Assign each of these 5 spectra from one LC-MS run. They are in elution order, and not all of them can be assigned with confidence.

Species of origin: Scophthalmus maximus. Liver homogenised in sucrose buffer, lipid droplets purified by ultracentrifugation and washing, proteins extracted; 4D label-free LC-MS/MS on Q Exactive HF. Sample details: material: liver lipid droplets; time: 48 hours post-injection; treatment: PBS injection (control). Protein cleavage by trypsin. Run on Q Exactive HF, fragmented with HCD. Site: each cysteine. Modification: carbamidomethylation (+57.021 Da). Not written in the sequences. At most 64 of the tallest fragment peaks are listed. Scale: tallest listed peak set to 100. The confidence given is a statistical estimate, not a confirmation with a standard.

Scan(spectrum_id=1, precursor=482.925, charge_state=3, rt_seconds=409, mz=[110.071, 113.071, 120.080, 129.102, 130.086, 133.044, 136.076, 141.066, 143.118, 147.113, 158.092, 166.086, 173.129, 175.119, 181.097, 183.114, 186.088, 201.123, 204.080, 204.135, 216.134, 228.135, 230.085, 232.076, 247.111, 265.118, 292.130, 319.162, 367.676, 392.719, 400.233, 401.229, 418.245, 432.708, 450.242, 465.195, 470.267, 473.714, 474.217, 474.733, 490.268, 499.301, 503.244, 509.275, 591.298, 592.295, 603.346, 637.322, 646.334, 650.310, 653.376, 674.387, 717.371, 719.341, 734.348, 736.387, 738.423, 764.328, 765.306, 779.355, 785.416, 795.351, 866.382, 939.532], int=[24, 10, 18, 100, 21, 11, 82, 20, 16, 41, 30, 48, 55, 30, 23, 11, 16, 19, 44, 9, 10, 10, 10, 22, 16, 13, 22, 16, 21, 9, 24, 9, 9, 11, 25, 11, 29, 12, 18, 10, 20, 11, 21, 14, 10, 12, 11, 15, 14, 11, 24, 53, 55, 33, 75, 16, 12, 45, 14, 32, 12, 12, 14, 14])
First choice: unassigned

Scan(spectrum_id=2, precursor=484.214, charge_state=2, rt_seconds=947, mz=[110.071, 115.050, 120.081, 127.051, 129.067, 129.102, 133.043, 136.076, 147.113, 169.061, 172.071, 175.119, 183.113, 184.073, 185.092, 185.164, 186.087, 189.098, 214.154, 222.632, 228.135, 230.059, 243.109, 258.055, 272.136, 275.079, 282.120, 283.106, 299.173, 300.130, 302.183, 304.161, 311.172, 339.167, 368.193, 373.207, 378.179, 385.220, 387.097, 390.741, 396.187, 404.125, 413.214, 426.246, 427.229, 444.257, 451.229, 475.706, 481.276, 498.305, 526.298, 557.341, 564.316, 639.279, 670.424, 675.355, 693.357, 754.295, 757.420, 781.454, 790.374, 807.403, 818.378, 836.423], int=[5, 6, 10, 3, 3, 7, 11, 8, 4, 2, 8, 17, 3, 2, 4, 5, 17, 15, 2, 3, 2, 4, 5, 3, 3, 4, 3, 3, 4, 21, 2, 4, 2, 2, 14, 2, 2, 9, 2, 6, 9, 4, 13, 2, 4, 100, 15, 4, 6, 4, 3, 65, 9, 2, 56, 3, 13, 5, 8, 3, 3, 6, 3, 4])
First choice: CNELFER
Estimated probability: 90%
Molecular formula: C40H62N12O14S
Theoretical neutral mass: 966.4229 Da
Intensity explained: 19%
Fragment assignments: {"y1": 175.119, "y2": 304.161, "y3": 451.229, "y4": 564.316, "y5": 693.357, "y6": 807.403, "b2": 275.079, "b3": 404.125, "y5-H2O": 675.355, "y6-NH3": 790.374, "b2-NH3": 258.055, "b3-NH3": 387.097, "a1": 133.043, "parent-NH3++": 475.706, "imm. F": 120.081}

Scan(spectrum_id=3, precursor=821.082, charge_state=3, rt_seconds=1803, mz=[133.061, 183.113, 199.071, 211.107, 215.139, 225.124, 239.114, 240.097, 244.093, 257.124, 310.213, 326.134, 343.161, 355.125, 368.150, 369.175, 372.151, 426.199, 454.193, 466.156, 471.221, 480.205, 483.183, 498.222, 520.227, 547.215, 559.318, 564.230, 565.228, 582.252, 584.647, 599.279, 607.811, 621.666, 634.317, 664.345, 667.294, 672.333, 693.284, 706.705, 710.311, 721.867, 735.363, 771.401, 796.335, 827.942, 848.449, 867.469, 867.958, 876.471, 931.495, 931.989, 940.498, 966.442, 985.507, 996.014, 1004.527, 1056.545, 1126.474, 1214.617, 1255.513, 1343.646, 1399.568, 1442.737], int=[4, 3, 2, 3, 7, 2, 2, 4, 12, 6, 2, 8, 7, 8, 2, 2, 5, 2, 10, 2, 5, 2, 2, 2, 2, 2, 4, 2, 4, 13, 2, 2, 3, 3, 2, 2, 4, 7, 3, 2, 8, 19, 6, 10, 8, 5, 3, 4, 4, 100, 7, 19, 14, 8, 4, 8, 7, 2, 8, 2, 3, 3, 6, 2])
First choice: unassigned
Seems to contain ions of: ELGSECGIEFDEEK, charge 2, m/z 821.35; its peaks: y4 520.227, y5 667.294, y6 796.335, y8 966.442, y9 1126.474, y10 1255.513, y12 1399.568

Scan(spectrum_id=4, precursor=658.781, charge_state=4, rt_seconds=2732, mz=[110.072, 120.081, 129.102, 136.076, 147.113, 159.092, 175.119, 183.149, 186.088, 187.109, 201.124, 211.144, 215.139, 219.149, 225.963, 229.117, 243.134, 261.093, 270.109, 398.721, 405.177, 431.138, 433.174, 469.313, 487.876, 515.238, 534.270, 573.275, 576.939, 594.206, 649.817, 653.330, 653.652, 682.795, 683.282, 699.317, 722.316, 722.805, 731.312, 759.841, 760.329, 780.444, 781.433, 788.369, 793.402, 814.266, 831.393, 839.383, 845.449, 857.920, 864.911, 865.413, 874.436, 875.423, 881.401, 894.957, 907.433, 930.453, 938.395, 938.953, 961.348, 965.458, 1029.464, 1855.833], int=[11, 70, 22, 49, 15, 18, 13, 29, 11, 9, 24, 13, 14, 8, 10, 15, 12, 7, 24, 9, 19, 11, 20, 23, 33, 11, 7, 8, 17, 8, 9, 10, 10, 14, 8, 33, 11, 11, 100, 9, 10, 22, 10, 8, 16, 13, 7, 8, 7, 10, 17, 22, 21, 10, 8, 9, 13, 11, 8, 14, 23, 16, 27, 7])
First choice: EMMGYSDFPIPGDYPNYM(+15.99)HHSK
Estimated probability: 90%
Molecular formula: C117H162N28O36S3
Theoretical neutral mass: 2631.0869 Da
Intensity explained: 49%
Fragment assignments: {"y1": 147.113, "y8": 1029.464, "y8++": 515.238, "y11++": 682.795, "y12++": 731.312, "y12+++": 487.876, "b2": 261.093, "b7": 814.266, "b8": 961.348, "y1-H2O": 129.102, "y8-CH4SO": 965.458, "y12-CH4SO++": 699.317, "y12-H2O++": 722.316, "y12-NH3++": 722.805, "b4-H2O": 431.138, "b5-H2O": 594.206, "int. PGD": 270.109, "int. PGDY": 433.174, "imm. H": 110.072, "imm. F": 120.081, "imm. Y": 136.076}

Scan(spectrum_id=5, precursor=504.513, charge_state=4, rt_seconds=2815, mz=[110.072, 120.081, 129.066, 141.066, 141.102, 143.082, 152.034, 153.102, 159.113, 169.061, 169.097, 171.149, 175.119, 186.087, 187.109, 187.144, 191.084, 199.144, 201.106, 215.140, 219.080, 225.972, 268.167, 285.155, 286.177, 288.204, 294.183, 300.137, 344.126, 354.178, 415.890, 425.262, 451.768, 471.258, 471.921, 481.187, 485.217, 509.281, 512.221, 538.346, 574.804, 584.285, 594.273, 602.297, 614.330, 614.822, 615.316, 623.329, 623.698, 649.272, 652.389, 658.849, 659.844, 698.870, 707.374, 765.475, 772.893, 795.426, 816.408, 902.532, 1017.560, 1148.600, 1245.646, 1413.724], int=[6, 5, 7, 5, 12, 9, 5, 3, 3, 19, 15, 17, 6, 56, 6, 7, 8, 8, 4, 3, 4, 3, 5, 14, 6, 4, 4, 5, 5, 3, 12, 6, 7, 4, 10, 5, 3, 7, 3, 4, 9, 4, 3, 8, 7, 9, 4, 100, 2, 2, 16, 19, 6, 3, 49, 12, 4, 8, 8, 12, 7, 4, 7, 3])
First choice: GQVVSMPAPMDHINLHIR
Estimated probability: 99%
Molecular formula: C87H143N27O24S2
Theoretical neutral mass: 2014.0241 Da
Intensity explained: 86%
Fragment assignments: {"y1": 175.119, "y2": 288.204, "y3": 425.262, "y4": 538.346, "y5": 652.389, "y6": 765.475, "y7": 902.532, "y7++": 451.768, "y8": 1017.560, "y8++": 509.281, "y9": 1148.600, "y9++": 574.804, "y10": 1245.646, "y10++": 623.329, "y10+++": 415.890, "y11++": 658.849, "y12++": 707.374, "y12+++": 471.921, "y13++": 772.893, "y14++": 816.408, "b2": 186.087, "b3": 285.155, "b5": 471.258, "b6": 602.297, "y10-H2O++": 614.330, "y10-NH3++": 614.822, "b2-NH3": 169.061, "b6-H2O": 584.285, "int. PA-CO": 141.102, "int. VS-CO": 159.113, "int. PA": 169.097, "int. VV-CO": 171.149, "int. VS": 187.109, "int. SM-CO": 191.084, "int. VV": 199.144, "int. SM": 219.080, "int. VVS-H2O": 268.167, "int. VVS": 286.177, "int. MPA": 300.137, "int. PMD": 344.126, "int. PMDH": 481.187, "int. PAPMD": 512.221, "int. PMDHI": 594.273, "int. PAPMDH": 649.272, "imm. H": 110.072}